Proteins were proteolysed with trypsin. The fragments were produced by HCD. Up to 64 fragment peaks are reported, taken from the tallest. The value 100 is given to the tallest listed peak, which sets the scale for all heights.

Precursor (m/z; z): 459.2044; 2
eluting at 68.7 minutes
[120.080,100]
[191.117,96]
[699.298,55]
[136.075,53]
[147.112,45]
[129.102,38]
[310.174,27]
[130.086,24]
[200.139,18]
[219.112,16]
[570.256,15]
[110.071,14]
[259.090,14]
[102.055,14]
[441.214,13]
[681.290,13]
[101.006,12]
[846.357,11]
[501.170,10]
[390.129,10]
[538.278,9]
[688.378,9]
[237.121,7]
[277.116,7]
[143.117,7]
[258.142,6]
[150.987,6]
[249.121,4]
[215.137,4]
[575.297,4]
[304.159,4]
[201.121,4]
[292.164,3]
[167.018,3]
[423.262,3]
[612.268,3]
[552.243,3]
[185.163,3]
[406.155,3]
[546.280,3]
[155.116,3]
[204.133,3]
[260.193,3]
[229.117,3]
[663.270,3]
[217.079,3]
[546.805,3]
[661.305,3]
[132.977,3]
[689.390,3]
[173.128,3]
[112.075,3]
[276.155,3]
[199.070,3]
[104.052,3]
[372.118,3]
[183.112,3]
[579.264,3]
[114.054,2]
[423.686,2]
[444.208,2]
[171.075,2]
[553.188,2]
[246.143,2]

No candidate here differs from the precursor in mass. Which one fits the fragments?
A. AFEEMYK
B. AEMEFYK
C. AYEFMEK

Answer A: AFEEMYK. Matched b and y fragment ions: 8 for A, 4 for B and 4 for C.

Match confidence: very high, 99%
Peaks accounted for:
* 102.055 = Imm-E
* 104.052 = Imm-M
* 120.080 = Imm-F
* 129.102 = y1-H2O
* 130.086 = y1-NH3
* 136.075 = Imm-Y
* 147.112 = y1
* 191.117 = a2
* 219.112 = b2
* 259.090 = internal-EE
* 277.116 = y4-NH3++
* 292.164 = y2-H2O
* 310.174 = y2
* 372.118 = internal-EEM-H2O
* 390.129 = internal-EEM
* 423.686 = y6++
* 441.214 = y3
* 552.243 = y4-H2O
* 570.256 = y4
* 681.290 = y5-H2O
* 699.298 = y5
* 846.357 = y6